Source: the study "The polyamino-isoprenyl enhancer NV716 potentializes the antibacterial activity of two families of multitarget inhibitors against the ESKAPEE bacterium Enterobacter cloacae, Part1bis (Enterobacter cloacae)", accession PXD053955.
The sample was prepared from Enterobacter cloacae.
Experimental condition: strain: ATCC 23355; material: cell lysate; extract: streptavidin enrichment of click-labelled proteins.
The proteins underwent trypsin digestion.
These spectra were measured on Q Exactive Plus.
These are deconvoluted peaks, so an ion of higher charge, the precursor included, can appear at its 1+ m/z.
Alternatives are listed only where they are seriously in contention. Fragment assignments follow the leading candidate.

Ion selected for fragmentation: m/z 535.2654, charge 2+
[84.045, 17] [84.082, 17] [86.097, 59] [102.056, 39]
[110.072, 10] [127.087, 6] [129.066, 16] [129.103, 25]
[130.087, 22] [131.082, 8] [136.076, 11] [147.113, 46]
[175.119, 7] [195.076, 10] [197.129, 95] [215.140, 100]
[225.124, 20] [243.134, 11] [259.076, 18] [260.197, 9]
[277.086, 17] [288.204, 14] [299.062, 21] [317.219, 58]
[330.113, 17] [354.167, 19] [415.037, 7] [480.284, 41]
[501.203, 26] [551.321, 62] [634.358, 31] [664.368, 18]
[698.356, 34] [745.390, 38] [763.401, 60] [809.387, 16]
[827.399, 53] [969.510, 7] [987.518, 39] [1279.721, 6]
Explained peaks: 84.05 immonium E-H2O, 84.08 immonium K-NH3, 86.10 immonium L/I, 102.06 a1, 129.10 y1-H2O, 130.09 y1-NH3, 136.08 immonium Y, 147.11 y1, 215.14 a2, 225.12 b2-H2O, 243.13 b2, 259.08 internal-EM[Oxidation]-H2O, 260.20 y2, 277.09 internal-EM[Oxidation], 317.22 y3, 354.17 b3-H2O, 480.28 y4, 501.20 b4-H2O, 551.32 y5, 634.36 y6-CH4SO, 698.36 y6, 763.40 y7-CH4SO, 809.39 y7-H2O, 827.40 y7
Top hit: EIEM[Oxidation]AYGLK (confidence 0.99)
PTMs: oxidation on M4
Theoretical neutral mass: 1068.5161 Da
Mass error: +0.1 ppm
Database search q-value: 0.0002
Neutral mass: 1068.516 Da
Residues the ladder does not order: E1-I2